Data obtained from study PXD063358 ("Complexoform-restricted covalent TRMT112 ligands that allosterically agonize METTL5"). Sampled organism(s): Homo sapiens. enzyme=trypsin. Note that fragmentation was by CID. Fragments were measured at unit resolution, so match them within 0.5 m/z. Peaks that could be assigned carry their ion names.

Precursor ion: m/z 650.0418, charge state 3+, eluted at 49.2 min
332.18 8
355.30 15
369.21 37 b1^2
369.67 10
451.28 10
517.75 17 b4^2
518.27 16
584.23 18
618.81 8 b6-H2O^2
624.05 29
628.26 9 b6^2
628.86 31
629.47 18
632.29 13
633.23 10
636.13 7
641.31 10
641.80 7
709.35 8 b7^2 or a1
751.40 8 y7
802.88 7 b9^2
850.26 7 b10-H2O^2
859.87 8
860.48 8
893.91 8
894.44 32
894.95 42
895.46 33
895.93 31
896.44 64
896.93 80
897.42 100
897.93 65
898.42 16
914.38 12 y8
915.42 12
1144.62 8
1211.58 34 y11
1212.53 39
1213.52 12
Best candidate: (+304.21)-K(+304.21)PAEYGYVSLGR
Confidence: 98%
Modified residues: a TMTpro tag on the N-terminus and a TMTpro tag on K1
Molecular formula: C77[13C]14H144N18[15N]4O24
Backbone bonds with an ion: 5 of 11
Protein match: CCAAT/enhancer-binding protein beta (CEBPB, P17676)
Location: 133-144
Protein's organism: Homo sapiens
Neutral mass: 1947.104 Da